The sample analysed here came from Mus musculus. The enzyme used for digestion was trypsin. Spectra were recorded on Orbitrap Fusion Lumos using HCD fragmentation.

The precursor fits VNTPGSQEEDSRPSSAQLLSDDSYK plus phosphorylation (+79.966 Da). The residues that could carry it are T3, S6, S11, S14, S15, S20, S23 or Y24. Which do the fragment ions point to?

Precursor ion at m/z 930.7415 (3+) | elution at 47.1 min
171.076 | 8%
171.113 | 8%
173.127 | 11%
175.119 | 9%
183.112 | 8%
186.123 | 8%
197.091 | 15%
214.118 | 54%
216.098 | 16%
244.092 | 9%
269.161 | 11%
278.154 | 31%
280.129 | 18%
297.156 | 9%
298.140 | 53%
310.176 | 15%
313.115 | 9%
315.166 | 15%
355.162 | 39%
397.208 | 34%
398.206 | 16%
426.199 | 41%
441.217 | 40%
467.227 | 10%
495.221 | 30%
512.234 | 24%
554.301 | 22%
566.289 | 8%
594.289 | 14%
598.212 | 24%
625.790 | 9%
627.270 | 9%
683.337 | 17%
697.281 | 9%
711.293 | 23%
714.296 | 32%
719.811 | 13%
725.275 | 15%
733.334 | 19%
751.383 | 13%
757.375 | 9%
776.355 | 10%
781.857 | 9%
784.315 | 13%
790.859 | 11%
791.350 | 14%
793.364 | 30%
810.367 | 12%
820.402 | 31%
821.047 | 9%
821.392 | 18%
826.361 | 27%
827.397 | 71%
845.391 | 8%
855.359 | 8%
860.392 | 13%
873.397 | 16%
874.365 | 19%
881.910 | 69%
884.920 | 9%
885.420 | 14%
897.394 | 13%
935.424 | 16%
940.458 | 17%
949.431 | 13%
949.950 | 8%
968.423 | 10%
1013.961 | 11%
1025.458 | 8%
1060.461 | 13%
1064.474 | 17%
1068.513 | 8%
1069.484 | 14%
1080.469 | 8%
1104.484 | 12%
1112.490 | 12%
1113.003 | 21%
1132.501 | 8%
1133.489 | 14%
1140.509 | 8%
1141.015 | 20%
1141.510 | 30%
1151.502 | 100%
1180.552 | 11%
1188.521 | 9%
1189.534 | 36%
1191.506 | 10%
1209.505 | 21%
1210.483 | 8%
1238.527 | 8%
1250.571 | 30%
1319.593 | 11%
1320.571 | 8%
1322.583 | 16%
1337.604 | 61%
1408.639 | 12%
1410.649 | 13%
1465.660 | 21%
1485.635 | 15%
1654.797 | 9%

b3+ at 315.166 and y22++ at 1238.527: consistent with S6, not with T3. Modification at S6 explains y15++ at 827.397, y17++ at 949.431 and y18++ at 1013.961; modification at S11 does not. Putting the modification on S6 matches y15++ at 827.397, y17++ at 949.431 and y18++ at 1013.961; putting it on S14 does not. Answer: S6 (VNTPGS(+79.97)QEEDSRPSSAQLLSDDSYK).

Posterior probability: 99%
Peak annotations: {"310.176": "y2+ +YK", "397.208": "y3+ +S", "512.234": "y4+ +D", "627.270": "y5+ +D", "714.296": "y6+ +S", "940.458": "y8+ +LL", "1068.513": "y9+ +Q", "827.397": "y15++", "884.920": "y16++ +D", "949.431": "y17++ +E", "1013.961": "y18++ +E", "1238.527": "y22++", "214.118": "b2+ +VN", "315.166": "b3+ +T", "1069.484": "y19-NH3++", "1112.490": "y20-H3PO4++", "1141.015": "y21-H3PO4++", "1189.534": "y22-H3PO4++", "197.091": "b2-NH3+", "297.156": "b3-H2O+", "298.140": "b3-NH3+", "186.123": "a2+", "885.420": "y16++ M+1", "1141.510": "y21-H3PO4++ M+1"}